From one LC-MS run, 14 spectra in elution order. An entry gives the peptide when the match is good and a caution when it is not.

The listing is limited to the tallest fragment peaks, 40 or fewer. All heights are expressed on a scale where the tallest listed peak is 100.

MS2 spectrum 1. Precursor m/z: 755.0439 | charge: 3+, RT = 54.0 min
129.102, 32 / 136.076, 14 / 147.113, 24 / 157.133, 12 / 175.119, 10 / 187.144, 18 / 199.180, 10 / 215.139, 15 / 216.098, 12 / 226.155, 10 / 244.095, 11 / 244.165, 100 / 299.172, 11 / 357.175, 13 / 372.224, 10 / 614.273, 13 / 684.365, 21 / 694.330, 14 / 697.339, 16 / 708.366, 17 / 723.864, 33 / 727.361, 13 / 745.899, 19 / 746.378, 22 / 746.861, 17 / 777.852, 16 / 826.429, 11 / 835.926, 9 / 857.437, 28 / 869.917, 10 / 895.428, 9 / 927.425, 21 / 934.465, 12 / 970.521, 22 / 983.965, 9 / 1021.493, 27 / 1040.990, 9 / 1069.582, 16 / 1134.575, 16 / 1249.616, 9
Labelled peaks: 147.11 y1, 244.17 y2, 857.44 y8, 970.52 y9, 1069.58 y10, 215.14 b2, 129.10 y1-H2O, 226.16 y2-H2O, 895.43 b17-H2O^2, 187.14 a2, 136.08 imm Y
Leading candidate: ITNTYN[Deamidated]SNDAVVLDGKTPDPK [30%]; ITNTYNSN[Deamidated]DAVVLDGKTPDPK [30%]; ITNTYNSNDAVVLDGKTPDPK isolated at M+1 [20%]; ITN[Deamidated]TYNSNDAVVLDGKTPDPK [5%]
Observed mass: 2262.110 Da

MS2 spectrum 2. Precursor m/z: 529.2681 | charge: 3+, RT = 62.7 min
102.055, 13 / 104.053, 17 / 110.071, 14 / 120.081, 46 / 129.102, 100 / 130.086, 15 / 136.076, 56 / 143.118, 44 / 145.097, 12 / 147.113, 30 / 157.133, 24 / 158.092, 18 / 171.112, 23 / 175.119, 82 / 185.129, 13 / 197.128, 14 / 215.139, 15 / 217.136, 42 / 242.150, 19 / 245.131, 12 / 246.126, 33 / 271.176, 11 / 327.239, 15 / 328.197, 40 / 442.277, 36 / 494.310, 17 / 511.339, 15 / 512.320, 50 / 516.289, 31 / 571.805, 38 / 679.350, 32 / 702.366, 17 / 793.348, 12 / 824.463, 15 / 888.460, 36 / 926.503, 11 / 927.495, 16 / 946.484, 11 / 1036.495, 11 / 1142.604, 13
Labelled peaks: 175.12 y1, 516.29 y4, 679.35 y5, 1036.50 y8, 793.35 b6, 158.09 y1-NH3, 271.18 y2-NH3, 246.13 a2, 102.06 imm E, 120.08 imm F, 136.08 imm Y
Leading candidate: C[Carbamidomethyl]IFKDELYNNIR isolated at M+1 [90%]
Observed mass: 1584.782 Da (M+1 peak) | Order not shown by the fragments: C1-K4, D5-E6, N9-I11

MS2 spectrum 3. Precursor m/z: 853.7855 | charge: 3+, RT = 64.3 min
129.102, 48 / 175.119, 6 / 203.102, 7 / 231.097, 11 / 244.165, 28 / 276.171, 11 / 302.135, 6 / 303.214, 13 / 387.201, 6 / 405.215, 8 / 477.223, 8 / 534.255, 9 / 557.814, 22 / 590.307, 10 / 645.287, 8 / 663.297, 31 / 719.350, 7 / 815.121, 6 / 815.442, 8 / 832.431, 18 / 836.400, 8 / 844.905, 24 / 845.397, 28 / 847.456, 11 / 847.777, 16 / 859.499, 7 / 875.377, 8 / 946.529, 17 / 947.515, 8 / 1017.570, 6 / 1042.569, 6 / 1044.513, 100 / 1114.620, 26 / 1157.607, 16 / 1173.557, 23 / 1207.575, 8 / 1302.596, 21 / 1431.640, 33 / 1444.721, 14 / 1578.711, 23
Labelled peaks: 175.12 y1, 303.21 y2, 859.50 y7, 946.53 y8, 1017.57 y9, 1114.62 y10, 557.81 y10^2, 231.10 b2, 302.14 b3, 1042.57 b9, 1444.72 b13, 203.10 a2, 847.78 p-NH3^3
Leading candidate: TEALNRPFLSNSNPASSLQLDKR isolated at M+1 [90%]
Observed mass: 2558.335 Da (M+1 peak) | Order not shown by the fragments: T1-E2, L4-L9, S10-N13, S17-D21

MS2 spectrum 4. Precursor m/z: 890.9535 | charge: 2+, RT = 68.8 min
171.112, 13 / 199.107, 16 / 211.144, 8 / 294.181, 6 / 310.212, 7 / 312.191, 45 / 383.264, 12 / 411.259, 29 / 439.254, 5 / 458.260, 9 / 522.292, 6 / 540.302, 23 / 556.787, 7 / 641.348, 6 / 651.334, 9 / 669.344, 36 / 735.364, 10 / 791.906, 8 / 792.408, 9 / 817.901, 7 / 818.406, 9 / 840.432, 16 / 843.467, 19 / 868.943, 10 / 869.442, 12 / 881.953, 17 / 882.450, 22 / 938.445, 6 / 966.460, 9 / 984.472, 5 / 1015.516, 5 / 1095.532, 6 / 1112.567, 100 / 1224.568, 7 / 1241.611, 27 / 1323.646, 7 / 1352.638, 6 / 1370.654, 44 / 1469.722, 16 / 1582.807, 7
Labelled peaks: 458.26 y4, 843.47 y7, 1015.52 y9, 1112.57 y10, 556.79 y10^2, 1241.61 y11, 1370.65 y12, 1469.72 y13, 735.36 y13^2, 1582.81 y14, 791.91 y14^2, 840.43 y15^2, 199.11 b2, 312.19 b3, 411.26 b4, 540.30 b5, 669.34 b6, 938.45 b9, 1323.65 b12, 817.90 b15^2, 1095.53 y10-NH3, 1352.64 y12-H2O, 294.18 b3-H2O, 522.29 b5-H2O, 651.33 b6-H2O, 171.11 a2, 383.26 a4, 641.35 a6, 881.95 p-H2O^2, 882.45 p-NH3^2, 211.14 int(PL), 310.21 int(PLV), 439.25 int(PLVE), 792.41 y14^2 13C, 818.41 b15^2 13C
Leading candidate: TPLVEEPGDTQRPVDK [99%]
Observed mass: 1779.892 Da | Peptide ends: one end was not made by the enzyme | Order not shown by the fragments: G8-D9, T10-R12, P13-D15

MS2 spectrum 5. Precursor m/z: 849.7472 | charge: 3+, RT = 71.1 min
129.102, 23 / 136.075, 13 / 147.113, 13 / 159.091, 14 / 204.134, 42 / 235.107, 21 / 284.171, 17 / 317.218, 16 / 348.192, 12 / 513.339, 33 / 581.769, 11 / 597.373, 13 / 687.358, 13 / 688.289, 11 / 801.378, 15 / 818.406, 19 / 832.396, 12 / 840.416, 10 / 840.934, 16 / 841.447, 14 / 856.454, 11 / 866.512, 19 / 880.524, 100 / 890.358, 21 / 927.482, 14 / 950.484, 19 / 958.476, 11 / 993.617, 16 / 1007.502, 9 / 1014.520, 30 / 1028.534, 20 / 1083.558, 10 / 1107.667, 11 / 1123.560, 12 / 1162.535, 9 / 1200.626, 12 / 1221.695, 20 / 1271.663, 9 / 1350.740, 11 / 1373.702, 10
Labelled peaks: 147.11 y1, 1123.56 y10, 1373.70 y12, 687.36 y12^2, 950.48 y17^2, 1007.50 y18^2, 129.10 y1-H2O, 159.09 imm W
Leading candidate: GAWM[Oxidation]ANPAMVQIHPTC[Carbamidomethyl]IPVHGDK isolated at M+1 [45%]; GAW[Oxidation]MANPAMVQIHPTC[Carbamidomethyl]IPVHGDK isolated at M+1 [10%]
Observed mass: 2546.220 Da (M+1 peak)

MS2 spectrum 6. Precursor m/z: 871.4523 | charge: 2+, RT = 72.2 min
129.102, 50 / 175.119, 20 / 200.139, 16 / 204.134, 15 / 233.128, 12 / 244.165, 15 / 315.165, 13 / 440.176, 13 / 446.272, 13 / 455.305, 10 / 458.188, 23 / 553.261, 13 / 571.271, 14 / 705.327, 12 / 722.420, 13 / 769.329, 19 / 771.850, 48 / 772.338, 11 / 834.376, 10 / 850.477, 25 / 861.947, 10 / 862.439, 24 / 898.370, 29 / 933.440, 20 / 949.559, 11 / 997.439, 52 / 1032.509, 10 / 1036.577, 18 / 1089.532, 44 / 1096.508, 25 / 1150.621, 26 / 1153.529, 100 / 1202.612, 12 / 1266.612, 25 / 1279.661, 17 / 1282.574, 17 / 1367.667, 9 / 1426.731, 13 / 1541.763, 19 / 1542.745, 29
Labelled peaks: 175.12 y1, 446.27 y4, 722.42 y6, 850.48 y7, 1036.58 y9, 1150.62 y10, 1279.66 y11, 1426.73 y12, 1541.76 y13, 200.14 b2, 315.17 b3, 861.95 p-H2O^2, 862.44 p-NH3^2
Leading candidate: AKDFENSVQYLSALR isolated at M+1 [99%]
Observed mass: 1740.890 Da (M+1 peak) | Order not shown by the fragments: A1-K2, S7-V8, Y10-L11, S12-L14

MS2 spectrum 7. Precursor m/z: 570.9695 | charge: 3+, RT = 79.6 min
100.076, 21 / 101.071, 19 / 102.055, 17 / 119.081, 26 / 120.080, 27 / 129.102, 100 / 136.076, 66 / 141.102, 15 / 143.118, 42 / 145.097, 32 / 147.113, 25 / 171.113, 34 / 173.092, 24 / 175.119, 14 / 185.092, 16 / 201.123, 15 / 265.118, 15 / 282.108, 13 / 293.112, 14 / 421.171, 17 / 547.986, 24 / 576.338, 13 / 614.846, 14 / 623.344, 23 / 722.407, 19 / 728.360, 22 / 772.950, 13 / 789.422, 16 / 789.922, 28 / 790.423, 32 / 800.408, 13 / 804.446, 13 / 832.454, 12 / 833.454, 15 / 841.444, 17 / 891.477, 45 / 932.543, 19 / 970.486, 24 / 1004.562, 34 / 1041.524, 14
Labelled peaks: 147.11 y1, 576.34 y5, 804.45 y7, 891.48 y8, 1004.56 y9, 173.09 b2, 129.10 y1-H2O, 614.85 y11-NH3^2, 145.10 a2, 421.17 int(YEQ), 101.07 imm Q, 102.06 imm E, 136.08 imm Y
Leading candidate: ATYEQILSDLTEAKK isolated at M+1 [98%]
Observed mass: 1709.887 Da (M+1 peak) | Order not shown by the fragments: A1-T2, Y3-I6, D9-L10, T11-K14

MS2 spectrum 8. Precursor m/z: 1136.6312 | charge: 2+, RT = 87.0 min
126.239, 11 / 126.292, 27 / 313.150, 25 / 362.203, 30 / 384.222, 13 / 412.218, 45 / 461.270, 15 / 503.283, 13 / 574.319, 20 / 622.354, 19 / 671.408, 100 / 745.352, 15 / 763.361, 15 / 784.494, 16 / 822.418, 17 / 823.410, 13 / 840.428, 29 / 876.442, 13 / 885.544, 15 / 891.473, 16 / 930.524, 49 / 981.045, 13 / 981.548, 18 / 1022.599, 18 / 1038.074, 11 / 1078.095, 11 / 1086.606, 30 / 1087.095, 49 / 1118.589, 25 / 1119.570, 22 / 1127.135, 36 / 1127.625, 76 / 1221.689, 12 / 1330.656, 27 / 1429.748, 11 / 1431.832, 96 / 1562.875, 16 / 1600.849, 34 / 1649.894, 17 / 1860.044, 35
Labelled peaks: 362.20 y3, 461.27 y4, 671.41 y6, 784.49 y7, 885.54 y8, 1022.60 y9, 1221.69 y11, 1431.83 y13, 1562.88 y14, 1649.89 y15, 1860.04 y17, 930.52 y17^2, 981.05 y18^2, 1038.07 y19^2, 1086.61 y20^2, 412.22 b4, 622.35 b6, 840.43 b8, 1600.85 b15, 1078.10 y20-NH3^2, 822.42 b8-H2O, 823.41 b8-NH3, 384.22 a4, 1127.14 p-H2O^2, 1127.63 p-NH3^2, 313.15 int(PNT), 981.55 y18^2 13C
Leading candidate: VPNTPLSMPLAQHTLPLVNTK isolated at M+1 [99%]
Observed mass: 2271.248 Da (M+1 peak) | Order not shown by the fragments: P5-L6, P9-L10, A11-Q12, P16-L17, N19-K21

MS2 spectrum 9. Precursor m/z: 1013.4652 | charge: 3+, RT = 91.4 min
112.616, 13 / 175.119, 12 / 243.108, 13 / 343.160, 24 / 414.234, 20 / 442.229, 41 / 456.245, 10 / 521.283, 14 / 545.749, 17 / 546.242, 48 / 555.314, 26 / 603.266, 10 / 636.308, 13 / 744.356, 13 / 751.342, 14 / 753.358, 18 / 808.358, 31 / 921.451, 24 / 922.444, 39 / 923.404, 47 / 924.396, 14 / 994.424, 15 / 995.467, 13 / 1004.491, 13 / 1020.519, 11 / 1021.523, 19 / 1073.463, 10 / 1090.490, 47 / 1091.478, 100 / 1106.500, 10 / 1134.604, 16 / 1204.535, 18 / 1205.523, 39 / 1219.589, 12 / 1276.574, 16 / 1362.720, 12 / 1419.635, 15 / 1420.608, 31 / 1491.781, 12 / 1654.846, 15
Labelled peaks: 175.12 y1, 521.28 y4, 636.31 y5, 751.34 y6, 808.36 y7, 994.42 y9, 1091.48 y10, 546.24 y10^2, 1205.52 y11, 603.27 y11^2, 1276.57 y12, 1420.61 y14, 343.16 b4, 442.23 b5, 555.31 b6, 1106.50 b11, 1219.59 b12, 1073.46 y10-H2O, 414.23 a5
Leading candidate: VADGVISTSEM[Oxidation]IGQTLGSANPAN[Deamidated]GDDAFQR [90%]
Observed mass: 3037.374 Da | Order not shown by the fragments: V1-G4, S7-M11, G13-L16, G17-S18, A22-N23, A27-Q29

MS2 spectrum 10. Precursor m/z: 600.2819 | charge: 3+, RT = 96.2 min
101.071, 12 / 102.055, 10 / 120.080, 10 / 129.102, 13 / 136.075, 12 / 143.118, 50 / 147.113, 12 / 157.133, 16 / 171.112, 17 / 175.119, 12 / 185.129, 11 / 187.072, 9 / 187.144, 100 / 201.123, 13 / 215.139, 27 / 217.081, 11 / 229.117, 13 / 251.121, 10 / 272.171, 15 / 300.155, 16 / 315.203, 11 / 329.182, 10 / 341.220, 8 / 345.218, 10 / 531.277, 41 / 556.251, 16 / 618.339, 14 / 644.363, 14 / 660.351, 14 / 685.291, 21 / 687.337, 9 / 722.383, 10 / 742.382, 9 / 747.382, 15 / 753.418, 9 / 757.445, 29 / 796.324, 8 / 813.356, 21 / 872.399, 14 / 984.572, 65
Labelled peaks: 175.12 y1, 556.25 y4, 685.29 y5, 813.36 y6, 185.13 b2, 872.40 b9, 796.32 y6-NH3, 157.13 a2, 101.07 imm Q, 102.06 imm E, 136.08 imm Y
Leading candidate: IAGDDLTADIQEYMSR isolated at M+1 [90%]
Observed mass: 1797.824 Da (M+1 peak) | Order not shown by the fragments: I1-A2, G3-D9, Y13-S15

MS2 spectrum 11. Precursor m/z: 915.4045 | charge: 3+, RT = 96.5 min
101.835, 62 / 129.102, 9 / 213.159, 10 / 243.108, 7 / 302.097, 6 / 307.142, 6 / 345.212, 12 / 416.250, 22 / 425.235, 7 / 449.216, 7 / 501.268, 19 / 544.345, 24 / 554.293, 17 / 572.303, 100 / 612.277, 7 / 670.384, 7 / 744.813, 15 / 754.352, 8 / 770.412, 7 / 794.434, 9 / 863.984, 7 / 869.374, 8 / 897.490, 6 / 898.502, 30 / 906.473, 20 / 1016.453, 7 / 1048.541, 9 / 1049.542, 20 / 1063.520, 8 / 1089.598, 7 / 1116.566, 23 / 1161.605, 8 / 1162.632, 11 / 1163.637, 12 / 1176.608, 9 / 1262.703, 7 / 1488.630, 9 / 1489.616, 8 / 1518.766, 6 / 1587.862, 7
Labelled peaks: 307.14 y2, 449.22 y4, 612.28 y5, 754.35 y7, 869.37 y8, 1016.45 y9, 1488.63 y13, 744.81 y13^2, 302.10 b3, 129.10 y1-H2O
Leading candidate: N[Deamidated]GESPMPVIAATSPTNC[Carbamidomethyl]FDAAYAAC[Carbamidomethyl]K [85%]
Observed mass: 2743.192 Da | Order not shown by the fragments: N1-E3, S4-S13, P14-C17, C25-K26

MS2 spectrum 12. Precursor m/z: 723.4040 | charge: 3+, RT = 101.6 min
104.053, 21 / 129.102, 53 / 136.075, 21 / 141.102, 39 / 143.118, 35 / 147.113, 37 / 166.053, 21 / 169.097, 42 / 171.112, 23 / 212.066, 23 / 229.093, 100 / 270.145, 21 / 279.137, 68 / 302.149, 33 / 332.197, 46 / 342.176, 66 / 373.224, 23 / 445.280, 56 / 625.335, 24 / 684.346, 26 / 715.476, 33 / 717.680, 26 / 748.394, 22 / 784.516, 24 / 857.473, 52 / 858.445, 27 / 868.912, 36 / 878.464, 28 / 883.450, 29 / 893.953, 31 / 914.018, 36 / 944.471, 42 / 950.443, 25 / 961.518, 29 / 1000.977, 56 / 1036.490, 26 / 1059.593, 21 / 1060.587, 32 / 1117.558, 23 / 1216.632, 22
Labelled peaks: 147.11 y1, 961.52 y9, 1060.59 y10, 857.47 y17^2, 914.02 y18^2, 229.09 b2, 342.18 b3, 129.10 y1-H2O, 944.47 y9-NH3, 212.07 b2-NH3, 104.05 imm M
Leading candidate: NNLLGNALANIVMAN[Deamidated]GNKVVK [60%]; NNLLGNALANIVMANGN[Deamidated]KVVK [15%]
Observed mass: 2167.190 Da

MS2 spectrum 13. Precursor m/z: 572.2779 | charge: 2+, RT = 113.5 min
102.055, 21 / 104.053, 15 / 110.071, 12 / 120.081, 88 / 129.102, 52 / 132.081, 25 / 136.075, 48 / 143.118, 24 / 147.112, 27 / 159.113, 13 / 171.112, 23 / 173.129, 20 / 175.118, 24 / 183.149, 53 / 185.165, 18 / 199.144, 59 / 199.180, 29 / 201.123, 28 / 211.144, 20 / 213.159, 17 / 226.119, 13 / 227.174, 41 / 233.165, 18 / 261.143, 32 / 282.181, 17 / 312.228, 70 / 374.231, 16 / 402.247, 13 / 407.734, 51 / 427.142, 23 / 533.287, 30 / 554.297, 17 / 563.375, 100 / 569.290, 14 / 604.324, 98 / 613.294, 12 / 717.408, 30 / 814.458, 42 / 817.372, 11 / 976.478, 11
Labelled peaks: 175.12 y1, 402.25 y3, 533.29 y4, 604.32 y5, 717.41 y6, 814.46 y7, 407.73 y7^2, 427.14 b3, 282.18 int(PIA), 104.05 imm M
Leading candidate: C[Pyro-carbamidomethyl]WPIAMVQR [75%]
Observed mass: 1142.541 Da

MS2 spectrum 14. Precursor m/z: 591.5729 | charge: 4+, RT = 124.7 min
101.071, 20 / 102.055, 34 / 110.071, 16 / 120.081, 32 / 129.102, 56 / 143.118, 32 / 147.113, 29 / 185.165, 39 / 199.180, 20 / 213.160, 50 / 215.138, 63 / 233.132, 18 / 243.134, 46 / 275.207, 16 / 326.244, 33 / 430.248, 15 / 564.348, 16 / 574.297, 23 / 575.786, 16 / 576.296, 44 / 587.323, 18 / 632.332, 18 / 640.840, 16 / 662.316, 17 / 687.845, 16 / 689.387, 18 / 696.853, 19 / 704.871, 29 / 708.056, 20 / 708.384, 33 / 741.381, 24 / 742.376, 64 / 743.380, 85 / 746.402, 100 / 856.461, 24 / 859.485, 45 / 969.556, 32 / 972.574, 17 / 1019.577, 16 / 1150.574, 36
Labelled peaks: 147.11 y1, 1019.58 y10, 704.87 y13^2, 129.10 y1-H2O, 743.38 b14-NH3^2, 143.12 a2, 587.32 p-NH3^4, 102.06 imm E
Leading candidate: GLKLEQ[Deamidated]ATIEM[Oxidation]LGTADKITVSK [30%]; GLKLEQATIEM[Oxidation]LGTADKITVSK isolated at M+1 [10%]
Observed mass: 2362.262 Da

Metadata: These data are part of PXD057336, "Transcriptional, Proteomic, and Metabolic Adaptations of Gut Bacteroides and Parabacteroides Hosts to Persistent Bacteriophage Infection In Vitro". Pellets and lyophilized supernatants were lysed in SDS/TEAB, reduced with DTT, alkylated with IAA and trypsin-digested on S-Trap columns. 1D nanoLC-MS/MS ran on a 75 cm C18 column with a 140 min gradient on an Orbitrap Exploris 480, top-15 DDA. The proteins had been digested by trypsin. Precursors were fragmented using HCD; instrument: Orbitrap Exploris 480.